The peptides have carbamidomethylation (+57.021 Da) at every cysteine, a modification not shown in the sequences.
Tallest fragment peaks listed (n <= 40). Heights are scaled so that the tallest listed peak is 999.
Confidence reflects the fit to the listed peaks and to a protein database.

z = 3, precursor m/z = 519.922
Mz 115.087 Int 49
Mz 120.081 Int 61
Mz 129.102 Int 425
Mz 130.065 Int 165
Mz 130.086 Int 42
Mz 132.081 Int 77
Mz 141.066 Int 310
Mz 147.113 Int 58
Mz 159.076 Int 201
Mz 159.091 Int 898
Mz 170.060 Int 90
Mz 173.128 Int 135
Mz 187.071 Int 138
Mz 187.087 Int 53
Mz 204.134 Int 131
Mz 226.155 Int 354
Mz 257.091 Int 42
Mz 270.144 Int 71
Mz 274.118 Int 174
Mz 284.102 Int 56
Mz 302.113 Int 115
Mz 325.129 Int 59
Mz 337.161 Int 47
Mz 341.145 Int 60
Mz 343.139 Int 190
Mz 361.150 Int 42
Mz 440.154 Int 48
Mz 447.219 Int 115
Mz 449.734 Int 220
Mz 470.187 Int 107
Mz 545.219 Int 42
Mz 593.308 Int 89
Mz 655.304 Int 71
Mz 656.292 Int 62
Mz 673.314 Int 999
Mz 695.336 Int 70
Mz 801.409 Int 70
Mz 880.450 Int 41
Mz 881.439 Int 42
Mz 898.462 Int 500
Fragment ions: y1 = 147.113, y2 = 204.134, y4 = 447.219, y6 = 673.314, y6++ = 337.161, y7 = 801.409, y8 = 898.462, y8++ = 449.734, y11++ = 593.308, b2 = 187.071, y1-H2O = 129.102, y1-NH3 = 130.086, y6-H2O = 655.304, y6-NH3 = 656.292, y8-H2O = 880.450, y8-NH3 = 881.439, a2 = 159.076, internal PK = 226.155, internal WS = 274.118, internal DW = 302.113, internal PEN = 341.145, internal WSS-H2O = 343.139, internal WSS = 361.150, internal PENE = 470.187, internal PKPENE = 695.336, W immonium = 159.091
Candidate: ADWSSIPKPENEGK, probability 0.99
Mods: none
Formula: C68H104N18O24
Stretches of unproven order: A1-D2, S4-I6, P9-E10, N11-E12

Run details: Conditions of this sample: run type: standard. Ions fragmented via HCD. Sample: chemically synthesised peptides.